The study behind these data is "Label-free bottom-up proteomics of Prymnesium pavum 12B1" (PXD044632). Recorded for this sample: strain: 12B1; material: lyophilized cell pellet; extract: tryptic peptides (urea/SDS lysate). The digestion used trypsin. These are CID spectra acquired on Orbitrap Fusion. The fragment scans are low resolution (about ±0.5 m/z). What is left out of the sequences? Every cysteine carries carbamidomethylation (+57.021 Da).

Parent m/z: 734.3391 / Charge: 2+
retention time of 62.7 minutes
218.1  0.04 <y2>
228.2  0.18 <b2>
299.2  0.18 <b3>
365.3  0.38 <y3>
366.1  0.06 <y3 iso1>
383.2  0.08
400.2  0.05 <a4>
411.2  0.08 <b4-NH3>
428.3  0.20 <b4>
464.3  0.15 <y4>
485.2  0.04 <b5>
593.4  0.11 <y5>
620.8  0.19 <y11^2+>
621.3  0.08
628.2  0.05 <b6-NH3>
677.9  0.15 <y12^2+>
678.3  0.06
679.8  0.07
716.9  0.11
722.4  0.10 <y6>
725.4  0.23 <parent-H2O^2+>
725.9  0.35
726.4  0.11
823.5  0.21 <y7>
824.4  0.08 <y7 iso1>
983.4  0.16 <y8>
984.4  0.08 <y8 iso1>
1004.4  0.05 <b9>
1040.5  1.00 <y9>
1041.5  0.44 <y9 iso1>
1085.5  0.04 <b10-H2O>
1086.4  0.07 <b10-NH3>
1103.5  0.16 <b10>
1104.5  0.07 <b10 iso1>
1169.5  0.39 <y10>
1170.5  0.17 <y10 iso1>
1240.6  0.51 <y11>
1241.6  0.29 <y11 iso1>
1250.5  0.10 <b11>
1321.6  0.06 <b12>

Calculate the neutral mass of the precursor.
The m/z less the proton mass (1.00728), all multiplied by 2, is 1466.664 Da.

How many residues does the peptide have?
Length: 13 residues.

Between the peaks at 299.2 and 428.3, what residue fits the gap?
The residue matching the gap of 129.1 is glutamate (E), residue mass 129.0.

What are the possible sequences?
INAEGCTEEVFAK
Conf.: 99%

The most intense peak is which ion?
m/z 1040.5 = y9; the last 9 residues (GCTEEVFAK), charge 1+.

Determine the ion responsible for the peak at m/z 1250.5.
m/z 1250.5 = b11; the first 11 residues (INAEGCTEEVF), charge 1+.

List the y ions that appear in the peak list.
y2, y3, y4, y5, y6, y7, y8, y9, y10, y11 and y12.

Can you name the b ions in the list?
b2, b3, b4, b5, b9, b10, b11 and b12.